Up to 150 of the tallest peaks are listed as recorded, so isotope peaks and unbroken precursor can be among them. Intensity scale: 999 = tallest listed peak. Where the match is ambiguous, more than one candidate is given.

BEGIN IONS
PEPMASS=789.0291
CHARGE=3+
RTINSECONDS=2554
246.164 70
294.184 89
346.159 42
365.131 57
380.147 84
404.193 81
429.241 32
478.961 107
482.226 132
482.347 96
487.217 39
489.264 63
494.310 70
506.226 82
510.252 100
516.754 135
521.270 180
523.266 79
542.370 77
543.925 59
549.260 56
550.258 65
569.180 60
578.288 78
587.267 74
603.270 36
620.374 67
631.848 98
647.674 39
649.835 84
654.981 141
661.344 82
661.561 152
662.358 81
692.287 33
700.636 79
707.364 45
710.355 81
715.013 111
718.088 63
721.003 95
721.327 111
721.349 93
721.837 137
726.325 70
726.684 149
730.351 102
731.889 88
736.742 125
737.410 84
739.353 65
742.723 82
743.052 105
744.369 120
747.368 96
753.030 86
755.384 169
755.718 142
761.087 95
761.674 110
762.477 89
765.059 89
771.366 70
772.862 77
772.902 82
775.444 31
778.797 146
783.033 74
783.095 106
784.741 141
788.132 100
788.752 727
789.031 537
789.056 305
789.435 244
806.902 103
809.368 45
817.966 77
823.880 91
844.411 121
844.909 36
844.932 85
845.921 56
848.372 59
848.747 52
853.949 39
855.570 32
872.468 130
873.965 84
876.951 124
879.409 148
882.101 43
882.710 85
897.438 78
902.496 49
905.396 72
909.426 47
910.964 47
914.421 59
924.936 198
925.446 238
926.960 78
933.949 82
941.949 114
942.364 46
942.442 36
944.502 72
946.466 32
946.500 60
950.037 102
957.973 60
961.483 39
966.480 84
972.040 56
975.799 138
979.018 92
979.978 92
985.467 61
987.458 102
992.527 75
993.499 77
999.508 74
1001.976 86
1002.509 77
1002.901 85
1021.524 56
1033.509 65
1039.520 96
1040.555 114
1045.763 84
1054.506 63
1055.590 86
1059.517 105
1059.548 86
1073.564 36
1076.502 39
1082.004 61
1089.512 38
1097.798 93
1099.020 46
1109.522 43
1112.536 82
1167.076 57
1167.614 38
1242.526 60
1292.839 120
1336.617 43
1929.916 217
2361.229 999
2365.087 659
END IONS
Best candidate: FGC[Carbamidomethyl]ALEFVTNKSQEGSQFC[Carbamidomethyl]R
Probability correct: 0.90
Also possible: n/a
Mods: carbamidomethylation on C3 and carbamidomethylation on C19 | Formula: C101H153N29O33S2 | Error: +1.2 ppm | Bonds covered: 9 of 19 | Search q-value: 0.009
What each peak is: {"2365.087": "prec", "1929.916": "y16", "482.226": "y3", "844.411": "y14²⁺", "721.327": "y12²⁺", "721.003": "y18³⁺", "506.226": "y8²⁺", "933.949": "b17-NH3²⁺", "783.033": "prec-H2O³⁺", "365.131": "b3", "549.260": "b5", "1109.522": "y19²⁺", "844.909": "y14²⁺+i"}

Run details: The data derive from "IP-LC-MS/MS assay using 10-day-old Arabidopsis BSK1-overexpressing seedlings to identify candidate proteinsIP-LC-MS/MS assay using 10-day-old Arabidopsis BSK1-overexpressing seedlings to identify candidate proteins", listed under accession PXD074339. The sample was obtained from Arabidopsis thaliana. Conditions of this sample: material: seedlings; time: 10 days; extract: anti-GFP immunoprecipitation. Digested with trypsin. MS/MS on timsTOF Pro, fragmentation by CID.